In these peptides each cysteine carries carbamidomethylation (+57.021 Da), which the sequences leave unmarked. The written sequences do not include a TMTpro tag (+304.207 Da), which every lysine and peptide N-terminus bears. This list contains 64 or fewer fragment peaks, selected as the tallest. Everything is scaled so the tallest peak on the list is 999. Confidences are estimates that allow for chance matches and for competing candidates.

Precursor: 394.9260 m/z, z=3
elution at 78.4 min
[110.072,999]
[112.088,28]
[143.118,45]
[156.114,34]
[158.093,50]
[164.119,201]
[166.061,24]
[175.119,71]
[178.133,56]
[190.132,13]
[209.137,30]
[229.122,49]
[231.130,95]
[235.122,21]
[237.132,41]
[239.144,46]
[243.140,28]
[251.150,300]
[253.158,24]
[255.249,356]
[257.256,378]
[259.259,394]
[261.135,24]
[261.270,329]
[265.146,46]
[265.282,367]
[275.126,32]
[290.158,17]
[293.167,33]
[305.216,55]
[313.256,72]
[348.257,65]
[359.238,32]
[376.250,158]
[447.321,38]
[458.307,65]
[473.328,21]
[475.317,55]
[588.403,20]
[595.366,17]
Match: AVLHVALR (very high, 99%)
Mods: only the fixed ones | Formula: C48[13C]7H96N14[15N]2O12 | Monoisotopic mass: 1181.7569 Da | Error: -0.6 ppm | Bond coverage: 6 of 7 | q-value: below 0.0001 | Protein: Glucose-6-phosphate isomerase (GPI, P50309) | Location: 97-104 | Precursor neutral mass: 1181.756 Da | Residues whose order the peaks leave open: A6-L7
Fragment ions: 110.07 is Imm-H, 112.09 is Imm-R-NH3, 158.09 is y1-NH3, 175.12 is y1, 305.22 is intact tag, 348.26 is a1, 359.24 is y3, 376.25 is b1, 447.32 is a2, 458.31 is y4, 475.32 is b2, 588.40 is b3, 595.37 is y5

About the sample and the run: The analysed material came from Cricetulus griseus. Recorded for this sample: run type: fraction series; strain: CHO-K1 GS; material: cells; extract: tryptic peptides, high pH reversed-phase fraction; fraction: fraction 4. The enzyme used for digestion was trypsin. Source instrument: timsTOF Pro.